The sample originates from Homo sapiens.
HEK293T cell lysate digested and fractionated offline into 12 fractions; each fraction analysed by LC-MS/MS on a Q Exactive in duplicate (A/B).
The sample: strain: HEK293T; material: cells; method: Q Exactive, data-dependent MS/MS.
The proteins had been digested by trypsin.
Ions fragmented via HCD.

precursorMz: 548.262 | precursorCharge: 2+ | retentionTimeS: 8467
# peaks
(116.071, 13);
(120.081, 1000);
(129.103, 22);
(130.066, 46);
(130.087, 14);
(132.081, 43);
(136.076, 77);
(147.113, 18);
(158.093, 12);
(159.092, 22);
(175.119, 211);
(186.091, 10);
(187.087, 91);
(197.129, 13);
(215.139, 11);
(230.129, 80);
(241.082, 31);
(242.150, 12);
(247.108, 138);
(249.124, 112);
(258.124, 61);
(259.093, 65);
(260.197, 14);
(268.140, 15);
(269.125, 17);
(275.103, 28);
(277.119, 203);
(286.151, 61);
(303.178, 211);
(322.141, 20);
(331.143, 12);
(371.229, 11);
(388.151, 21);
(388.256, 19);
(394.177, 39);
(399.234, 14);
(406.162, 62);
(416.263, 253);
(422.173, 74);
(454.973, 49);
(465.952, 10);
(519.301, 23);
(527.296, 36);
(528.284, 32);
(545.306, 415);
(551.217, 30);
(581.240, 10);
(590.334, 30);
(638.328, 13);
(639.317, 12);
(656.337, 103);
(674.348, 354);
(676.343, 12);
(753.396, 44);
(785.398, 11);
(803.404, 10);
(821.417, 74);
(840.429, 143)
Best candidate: (-17.03)-QYFEEIQR
Estimated probability: 0.99
Mods: cyclisation to pyroglutamate on the N-terminus
Molecular formula: C50H70N12O16
Share of listed intensity explained: 80%
Backbone bonds with an ion: 6 of 7
Protein: Nuclear receptor coactivator 5 (NCOA5, Q9HCD5)
Protein positions: 183-190
Taxon: Homo sapiens
Annotated peaks:
120.081: imm. F
545.306: y4
674.348: y5
416.263: y3
175.119: y1
303.178: y2
277.119: int. FE
247.108: a2
249.124: int. FE-CO
656.337: y5-H2O
136.076: imm. Y
422.173: b3
821.417: y6
259.093: int. EE
406.162: int. FEE
286.151: y2-NH3
394.177: a3
527.296: y4-H2O
528.284: y4-NH3
241.082: int. EE-H2O
551.217: b4
275.103: b2
388.151: int. FEE-H2O
399.234: y3-NH3
242.150: int. IQ
158.093: y1-NH3
803.404: y6-H2O